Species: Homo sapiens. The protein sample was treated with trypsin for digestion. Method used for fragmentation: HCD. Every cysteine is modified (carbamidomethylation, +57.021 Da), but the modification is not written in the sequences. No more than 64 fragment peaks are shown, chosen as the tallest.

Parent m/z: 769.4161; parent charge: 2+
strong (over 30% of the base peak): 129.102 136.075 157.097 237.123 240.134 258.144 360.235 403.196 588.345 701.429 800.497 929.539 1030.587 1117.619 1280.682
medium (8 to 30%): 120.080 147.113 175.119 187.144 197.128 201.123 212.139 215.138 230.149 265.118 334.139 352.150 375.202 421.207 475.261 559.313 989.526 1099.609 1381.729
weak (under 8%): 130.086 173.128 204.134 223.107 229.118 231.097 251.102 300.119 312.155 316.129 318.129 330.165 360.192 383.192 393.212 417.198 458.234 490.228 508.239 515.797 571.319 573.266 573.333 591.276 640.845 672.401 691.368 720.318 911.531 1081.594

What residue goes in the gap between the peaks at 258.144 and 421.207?
The residue matching the gap of 163.063 is tyrosine (Y), residue mass 163.063.

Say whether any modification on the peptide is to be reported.
Yes, report carbamylation on the N-terminus.

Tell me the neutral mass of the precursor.
The calculation (m/z − 1.00728) × 2 returns 1536.818 Da.

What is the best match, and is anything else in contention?
(carb)-LTYSTEVLLDRGK (prob. 0.99)

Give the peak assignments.
129.102 (a(1)), 130.086 (y(1)-NH3), 136.075 (Imm-Y), 147.113 (y(1)), 157.097 (b(1)), 201.123 (int EV-CO), 204.134 (y(2)), 223.107 (int YS-CO), 229.118 (int EV), 230.149 (a(2)), 231.097 (int TE), 237.123 (int TY-CO), 240.134 (b(2)-H2O), 251.102 (int YS), 258.144 (b(2)), 265.118 (int TY), 300.119 (int STE-H2O), 312.155 (int TEV-H2O), 318.129 (int STE), 330.165 (int TEV), 334.139 (int TYS-H2O), 352.150 (int TYS), 360.235 (y(3)), 393.212 (a(3)), 403.196 (b(3)-H2O), 417.198 (int STEV), 421.207 (b(3)), 458.234 (y(4)-NH3), 475.261 (y(4)), 490.228 (b(4)-H2O), 508.239 (b(4)), 515.797 (y(9)²⁺), 559.313 (y(10)²⁺), 571.319 (y(5)-NH3), 588.345 (y(5)), 591.276 (b(5)-H2O), 640.845 (y(11)²⁺), 691.368 (y(12)²⁺), 701.429 (y(6)), 720.318 (b(6)-H2O), 800.497 (y(7)), 911.531 (y(8)-H2O), 929.539 (y(8)), 1030.587 (y(9)), 1099.609 (y(10)-H2O), 1117.619 (y(10)), 1280.682 (y(11)), 1381.729 (y(12))